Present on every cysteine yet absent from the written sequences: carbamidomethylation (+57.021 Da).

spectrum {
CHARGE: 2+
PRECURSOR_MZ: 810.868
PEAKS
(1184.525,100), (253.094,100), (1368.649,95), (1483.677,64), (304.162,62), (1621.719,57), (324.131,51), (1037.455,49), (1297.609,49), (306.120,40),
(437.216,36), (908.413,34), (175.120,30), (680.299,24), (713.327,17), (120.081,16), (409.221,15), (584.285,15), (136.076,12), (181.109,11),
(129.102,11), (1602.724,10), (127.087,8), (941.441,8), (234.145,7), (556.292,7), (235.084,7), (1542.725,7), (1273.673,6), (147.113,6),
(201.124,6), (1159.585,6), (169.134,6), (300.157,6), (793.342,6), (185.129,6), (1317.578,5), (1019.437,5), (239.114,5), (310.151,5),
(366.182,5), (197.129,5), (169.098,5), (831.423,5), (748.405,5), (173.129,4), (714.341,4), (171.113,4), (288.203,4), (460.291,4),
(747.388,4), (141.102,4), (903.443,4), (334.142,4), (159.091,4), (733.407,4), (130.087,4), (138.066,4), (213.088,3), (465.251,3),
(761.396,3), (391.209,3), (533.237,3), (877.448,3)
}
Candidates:
  HDALFEVEFNDER (99%)
Modifications: none
Chemical formula: C71H101N19O25
Theoretical neutral mass: 1619.7216 Da
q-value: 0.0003
Precursor neutral mass: 1619.721 Da
Residues whose order the peaks leave open: V7-E8, N10-D11
What each peak is:
* 120.081 = imm(F)
* 175.120 = y1
* 185.129 = int. AL
* 235.084 = b2-H2O
* 253.094 = b2
* 300.157 = int. DAL
* 304.162 = y2
* 306.120 = b3-H2O
* 324.131 = b3
* 409.221 = a4
* 437.216 = b4
* 533.237 = y4
* 556.292 = a5
* 584.285 = b5
* 680.299 = y5
* 713.327 = b6
* 908.413 = y7
* 941.441 = b8
* 1019.437 = y8-H2O
* 1037.455 = y8
* 1184.525 = y9
* 1297.609 = y10
* 1317.578 = b11
* 1368.649 = y11
* 1483.677 = y12

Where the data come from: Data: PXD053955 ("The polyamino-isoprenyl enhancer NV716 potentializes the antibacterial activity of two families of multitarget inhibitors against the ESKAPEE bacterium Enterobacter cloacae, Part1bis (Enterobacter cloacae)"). The sample was taken from Enterobacter cloacae. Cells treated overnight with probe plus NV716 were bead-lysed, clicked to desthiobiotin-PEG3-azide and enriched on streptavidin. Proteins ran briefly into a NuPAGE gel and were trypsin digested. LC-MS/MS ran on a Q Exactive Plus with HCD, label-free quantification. Experimental condition: strain: ATCC 23355; material: cell lysate; extract: streptavidin enrichment of click-labelled proteins. Cleavage enzyme: trypsin. The instrument in this experiment was Q Exactive Plus. Multiply charged fragments may be listed at their singly charged m/z, since the data were charge-deconvoluted.